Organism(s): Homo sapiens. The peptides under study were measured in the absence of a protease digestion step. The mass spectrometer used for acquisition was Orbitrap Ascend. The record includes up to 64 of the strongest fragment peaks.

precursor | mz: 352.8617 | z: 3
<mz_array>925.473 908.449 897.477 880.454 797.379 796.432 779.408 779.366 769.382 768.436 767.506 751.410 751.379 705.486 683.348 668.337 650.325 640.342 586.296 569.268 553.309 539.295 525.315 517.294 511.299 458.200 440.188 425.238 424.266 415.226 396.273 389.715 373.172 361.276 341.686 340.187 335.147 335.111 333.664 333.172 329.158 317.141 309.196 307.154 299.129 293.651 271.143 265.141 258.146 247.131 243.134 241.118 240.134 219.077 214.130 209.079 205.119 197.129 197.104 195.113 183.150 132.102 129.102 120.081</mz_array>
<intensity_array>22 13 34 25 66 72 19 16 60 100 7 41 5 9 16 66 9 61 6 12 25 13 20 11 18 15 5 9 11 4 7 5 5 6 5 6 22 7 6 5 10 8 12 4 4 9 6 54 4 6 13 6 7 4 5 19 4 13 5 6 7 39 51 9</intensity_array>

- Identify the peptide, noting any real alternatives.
  KEDGRPLEL
Certainty: almost certain

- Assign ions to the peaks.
  132.10 → y(1)
258.15 → b(2)
373.17 → b(3)
586.30 → b(5)
293.65 → b(5)(2+)
683.35 → b(6)
796.43 → b(7)
925.47 → b(8)
243.13 → y(2)-18
240.13 → b(2)-18
241.12 → b(2)-17
569.27 → b(5)-17
333.17 → b(6)-18(2+)
333.66 → b(6)-17(2+)
779.41 → b(7)-17
389.72 → b(7)-18(2+)
908.45 → b(8)-17
768.44 → a(7)
897.48 → a(8)
329.16 → internal-DGR
340.19 → internal-PLE
424.27 → internal-GRPL
458.20 → internal-EDGR

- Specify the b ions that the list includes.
  b2, b3, b5, b6, b7 and b8.

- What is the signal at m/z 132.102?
  The peak at m/z 132.102 comes from y(1), that is, the last residue (L), charge 1+.

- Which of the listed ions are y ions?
  y1.

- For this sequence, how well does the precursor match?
  Calculated m/z: 352.8610; error: +2.0 ppm.